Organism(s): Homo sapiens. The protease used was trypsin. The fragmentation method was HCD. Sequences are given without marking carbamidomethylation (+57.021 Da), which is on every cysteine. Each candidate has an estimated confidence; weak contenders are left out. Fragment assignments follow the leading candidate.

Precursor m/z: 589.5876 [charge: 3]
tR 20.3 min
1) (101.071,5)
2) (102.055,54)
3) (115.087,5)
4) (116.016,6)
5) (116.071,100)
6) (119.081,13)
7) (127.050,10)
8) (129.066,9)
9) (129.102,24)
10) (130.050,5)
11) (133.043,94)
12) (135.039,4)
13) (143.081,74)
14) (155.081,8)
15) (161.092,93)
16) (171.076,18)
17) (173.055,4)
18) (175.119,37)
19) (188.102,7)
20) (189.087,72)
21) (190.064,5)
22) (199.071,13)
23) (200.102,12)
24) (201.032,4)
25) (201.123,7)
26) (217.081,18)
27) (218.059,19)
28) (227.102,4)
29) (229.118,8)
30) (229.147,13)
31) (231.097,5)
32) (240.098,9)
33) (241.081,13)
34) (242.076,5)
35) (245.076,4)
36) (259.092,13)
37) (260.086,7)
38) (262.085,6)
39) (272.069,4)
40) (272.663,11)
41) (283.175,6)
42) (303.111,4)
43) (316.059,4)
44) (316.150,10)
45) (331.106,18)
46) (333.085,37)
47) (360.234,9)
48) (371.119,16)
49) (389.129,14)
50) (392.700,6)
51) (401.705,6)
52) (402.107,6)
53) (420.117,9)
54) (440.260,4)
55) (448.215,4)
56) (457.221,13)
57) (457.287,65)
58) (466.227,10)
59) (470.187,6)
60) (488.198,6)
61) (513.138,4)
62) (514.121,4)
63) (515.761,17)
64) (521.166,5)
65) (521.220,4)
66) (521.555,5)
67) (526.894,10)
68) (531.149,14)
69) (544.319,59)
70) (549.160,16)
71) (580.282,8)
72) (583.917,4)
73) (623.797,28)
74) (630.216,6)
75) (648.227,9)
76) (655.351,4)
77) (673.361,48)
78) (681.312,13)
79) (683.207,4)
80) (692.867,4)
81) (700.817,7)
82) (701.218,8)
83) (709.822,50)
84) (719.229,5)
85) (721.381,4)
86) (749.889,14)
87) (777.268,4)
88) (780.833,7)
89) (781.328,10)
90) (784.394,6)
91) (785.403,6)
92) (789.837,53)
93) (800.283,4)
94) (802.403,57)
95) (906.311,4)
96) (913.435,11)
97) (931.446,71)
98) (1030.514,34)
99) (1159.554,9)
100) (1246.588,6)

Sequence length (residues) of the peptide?
16 residues long.

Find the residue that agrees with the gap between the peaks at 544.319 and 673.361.
Spacing 129.042 -> glutamate (E), residue mass 129.043.

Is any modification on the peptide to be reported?
Modifications to report: none.

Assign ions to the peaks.
102.055: immonium E, 133.043: immonium C(cam), 155.081: internal PG, 161.092: a2, 171.076: b2-H2O, 173.055: internal GD, 175.119: y1, 189.087: b2, 190.064: internal CG-CO, 199.071: internal SE-H2O, 201.123: internal EV-CO, 217.081: internal SE, 218.059: internal CG, 229.118: internal EV, 229.147: y4^2, 231.097: internal EE-CO, 241.081: internal EE-H2O, 242.076: internal GDS-H2O, 259.092: internal EE, 260.086: internal GDS, 262.085: internal TC, 272.663: y5^2, 283.175: internal PGK, 316.150: internal SEV, 331.106: b3-H2O, 333.085: internal CGD, 360.234: y3, 389.129: internal GDSE, 392.700: y7-H2O^2, 401.705: y7^2, 420.117: internal CGDS, 440.260: y4-NH3, 457.221: y8-H2O^2, 457.287: y4, 466.227: y8^2, 515.761: y9^2, 521.166: b5, 526.894: y14^3, 544.319: y5, 580.282: y10^2, 583.917: precursor-NH3^3, 623.797: y11^2, 655.351: y6-H2O, 673.361: y6, 681.312: y12^2, 700.817: y13-H2O^2, 709.822: y13^2, 719.229: b7-H2O, 780.833: y14-H2O^2, 781.328: y14-NH3^2, 784.394: y7-H2O, 785.403: y7-H2O M+1, 789.837: y14^2, 802.403: y7, 913.435: y8-H2O, 931.446: y8, 1030.514: y9, 1159.554: y10, 1246.588: y11

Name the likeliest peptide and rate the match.
STCGDSEVEEESPGKR (firm, 99%)